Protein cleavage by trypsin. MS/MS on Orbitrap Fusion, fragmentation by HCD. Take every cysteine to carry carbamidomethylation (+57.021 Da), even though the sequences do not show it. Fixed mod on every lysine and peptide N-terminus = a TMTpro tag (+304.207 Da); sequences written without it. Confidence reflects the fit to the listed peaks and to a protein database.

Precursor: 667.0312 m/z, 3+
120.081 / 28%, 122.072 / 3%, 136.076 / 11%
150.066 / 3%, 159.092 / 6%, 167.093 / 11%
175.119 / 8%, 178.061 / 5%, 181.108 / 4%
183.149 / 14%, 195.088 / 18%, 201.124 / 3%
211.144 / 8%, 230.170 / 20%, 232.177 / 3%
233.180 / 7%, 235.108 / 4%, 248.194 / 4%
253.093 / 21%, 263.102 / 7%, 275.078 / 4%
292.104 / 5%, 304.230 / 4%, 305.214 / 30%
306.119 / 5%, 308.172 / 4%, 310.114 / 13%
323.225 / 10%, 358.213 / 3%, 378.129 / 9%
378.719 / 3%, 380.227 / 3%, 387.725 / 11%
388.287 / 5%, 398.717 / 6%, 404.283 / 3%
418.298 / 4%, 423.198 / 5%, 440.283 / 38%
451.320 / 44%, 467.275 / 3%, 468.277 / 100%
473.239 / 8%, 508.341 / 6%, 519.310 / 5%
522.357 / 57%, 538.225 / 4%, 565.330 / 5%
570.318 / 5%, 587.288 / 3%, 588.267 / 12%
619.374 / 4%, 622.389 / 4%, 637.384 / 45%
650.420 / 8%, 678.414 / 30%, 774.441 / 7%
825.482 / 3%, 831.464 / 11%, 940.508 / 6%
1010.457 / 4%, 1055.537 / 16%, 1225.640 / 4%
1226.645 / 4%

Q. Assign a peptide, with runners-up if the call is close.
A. YPIFDDLGHDAK [99%]

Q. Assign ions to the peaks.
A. {"b1": 468.277, "y2": 522.357, "y3": 637.384, "y1": 451.320, "a1": 440.283, "tag ion": 305.214, "b3": 678.414, "imm(F)": 120.081, "int. HD": 253.093, "int. GH": 195.088, "b6": 1055.537, "int. PI-CO": 183.149, "int. GHD": 310.114, "int. PIFDD": 588.267, "int. GH-CO": 167.093, "y5": 831.464, "imm(Y)": 136.076, "y4^2+": 387.725, "int. FDD": 378.129, "int. PI": 211.144, "int. PIFD": 473.239, "a3": 650.420, "int. FD": 263.102, "y4": 774.441, "b5": 940.508, "b2": 565.330, "int. DLGH": 423.198, "y3-H2O": 619.374, "b8 M+1": 1226.645, "int. LGH": 308.172, "b8": 1225.640, "int. FD-CO": 235.108, "y4-H2O^2+": 378.719, "int. PIF": 358.213, "b4": 825.482}